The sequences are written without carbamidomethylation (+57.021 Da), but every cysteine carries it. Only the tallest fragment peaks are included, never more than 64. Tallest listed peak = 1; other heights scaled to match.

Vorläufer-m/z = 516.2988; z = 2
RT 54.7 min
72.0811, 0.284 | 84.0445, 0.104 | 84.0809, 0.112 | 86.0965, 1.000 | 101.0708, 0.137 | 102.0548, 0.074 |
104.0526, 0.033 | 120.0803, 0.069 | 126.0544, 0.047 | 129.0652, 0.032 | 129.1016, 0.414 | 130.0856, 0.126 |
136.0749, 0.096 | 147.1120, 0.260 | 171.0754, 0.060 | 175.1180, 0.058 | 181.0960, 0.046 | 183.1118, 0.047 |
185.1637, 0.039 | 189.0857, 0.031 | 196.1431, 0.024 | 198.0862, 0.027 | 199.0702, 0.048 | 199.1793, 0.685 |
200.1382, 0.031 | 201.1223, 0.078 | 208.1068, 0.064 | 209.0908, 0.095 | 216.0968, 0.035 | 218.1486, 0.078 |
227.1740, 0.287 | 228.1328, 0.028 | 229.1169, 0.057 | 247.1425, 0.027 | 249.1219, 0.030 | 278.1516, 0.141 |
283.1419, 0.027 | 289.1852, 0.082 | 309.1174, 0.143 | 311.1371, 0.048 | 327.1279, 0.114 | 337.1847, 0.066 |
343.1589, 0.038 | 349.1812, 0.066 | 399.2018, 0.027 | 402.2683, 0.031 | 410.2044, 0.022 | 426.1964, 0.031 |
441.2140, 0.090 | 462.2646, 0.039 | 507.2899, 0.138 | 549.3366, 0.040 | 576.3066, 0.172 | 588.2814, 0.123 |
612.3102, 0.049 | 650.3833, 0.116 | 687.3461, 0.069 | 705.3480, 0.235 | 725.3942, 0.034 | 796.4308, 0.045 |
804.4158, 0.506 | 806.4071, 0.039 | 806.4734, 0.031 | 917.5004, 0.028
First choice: QPGVTFIAAK, firm
PTMs: none
Calculated mass: 1030.5811 Da
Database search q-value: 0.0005
Precursor neutral mass: 1030.583 Da
Residues the ladder does not order: Q1-P2
Ion assignments:
72.0811, 0.284 (immonium V) | 84.0445, 0.104 (immonium Q-NH3) | 84.0809, 0.112 (immonium K-NH3) | 86.0965, 1.000 (immonium L/I) | 101.0708, 0.137 (a1) | 102.0548, 0.074 (?) |
104.0526, 0.033 (?) | 120.0803, 0.069 (immonium F) | 126.0544, 0.047 (?) | 129.0652, 0.032 (?) | 129.1016, 0.414 (y1-H2O) | 130.0856, 0.126 (y1-NH3) |
136.0749, 0.096 (?) | 147.1120, 0.260 (y1) | 171.0754, 0.060 (?) | 175.1180, 0.058 (?) | 181.0960, 0.046 (?) | 183.1118, 0.047 (?) |
185.1637, 0.039 (?) | 189.0857, 0.031 (?) | 196.1431, 0.024 (?) | 198.0862, 0.027 (?) | 199.0702, 0.048 (?) | 199.1793, 0.685 (?) |
200.1382, 0.031 (y2-H2O) | 201.1223, 0.078 (y2-NH3) | 208.1068, 0.064 (b2-H2O) | 209.0908, 0.095 (b2-NH3) | 216.0968, 0.035 (?) | 218.1486, 0.078 (y2) |
227.1740, 0.287 (?) | 228.1328, 0.028 (?) | 229.1169, 0.057 (?) | 247.1425, 0.027 (?) | 249.1219, 0.030 (?) | 278.1516, 0.141 (?) |
283.1419, 0.027 (b3) | 289.1852, 0.082 (y3) | 309.1174, 0.143 (?) | 311.1371, 0.048 (?) | 327.1279, 0.114 (?) | 337.1847, 0.066 (?) |
343.1589, 0.038 (?) | 349.1812, 0.066 (?) | 399.2018, 0.027 (?) | 402.2683, 0.031 (y4) | 410.2044, 0.022 (?) | 426.1964, 0.031 (?) |
441.2140, 0.090 (?) | 462.2646, 0.039 (?) | 507.2899, 0.138 (parent-H2O(2+)) | 549.3366, 0.040 (y5) | 576.3066, 0.172 (?) | 588.2814, 0.123 (?) |
612.3102, 0.049 (b6-H2O) | 650.3833, 0.116 (y6) | 687.3461, 0.069 (?) | 705.3480, 0.235 (?) | 725.3942, 0.034 (b7-H2O) | 796.4308, 0.045 (b8-H2O) |
804.4158, 0.506 (?) | 806.4071, 0.039 (?) | 806.4734, 0.031 (y8) | 917.5004, 0.028 (?)

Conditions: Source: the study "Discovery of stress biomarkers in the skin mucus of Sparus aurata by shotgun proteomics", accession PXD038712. The sample is from Sparus aurata. Sample conditions: material: skin mucus; treatment: hypoxia. Enzyme used for proteolysis: trypsin. Instrument: Q Exactive.